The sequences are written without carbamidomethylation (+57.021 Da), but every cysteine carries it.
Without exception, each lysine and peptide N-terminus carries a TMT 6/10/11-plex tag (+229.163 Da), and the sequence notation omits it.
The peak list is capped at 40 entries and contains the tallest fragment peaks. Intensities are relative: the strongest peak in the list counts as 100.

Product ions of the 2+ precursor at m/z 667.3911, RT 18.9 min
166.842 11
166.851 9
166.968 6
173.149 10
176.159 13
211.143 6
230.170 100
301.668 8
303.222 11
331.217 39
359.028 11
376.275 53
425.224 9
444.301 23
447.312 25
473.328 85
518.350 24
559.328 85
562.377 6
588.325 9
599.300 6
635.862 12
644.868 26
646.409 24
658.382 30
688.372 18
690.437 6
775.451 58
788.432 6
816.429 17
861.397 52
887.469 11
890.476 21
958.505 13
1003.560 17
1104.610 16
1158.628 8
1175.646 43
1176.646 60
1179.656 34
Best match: TLDEQAAK
Probability: 99%
Also possible: none
PTMs: only the fixed ones | Chemical formula: C52[13C]8H102N12[15N]2O19 | Monoisotopic mass: 1332.7655 Da | Explained intensity: 56% | Backbone bonds with an ion: 7 of 7 | Protein match: Uncharacterized protein (DQK91_02315, A0A6P1ZLU3) | Location: 105-112 | Taxon: Oceanidesulfovibrio marinus | Observed mass: 1332.768 Da
Identified fragments: y1 at 376.275; y2 at 447.312; y3 at 518.350; y4 at 646.409; y5 at 775.451; y6 at 890.476; y7 at 1003.560; b1 at 331.217; b2 at 444.301; b3 at 559.328; b4 at 688.372; b5 at 816.429; b6 at 887.469; b7 at 958.505; a1 at 303.222; a5 at 788.432; precursor-H2O++ at 658.382; cleaved tag at 230.170

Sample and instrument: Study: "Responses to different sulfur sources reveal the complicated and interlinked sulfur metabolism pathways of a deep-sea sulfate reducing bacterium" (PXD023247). The sample was prepared from Oceanidesulfovibrio marinus. Conditions of this sample: run type: fraction series; strain: CS1; material: cells. Digestion enzyme: trypsin. Spectra from Q Exactive Plus, fragmentation method HCD.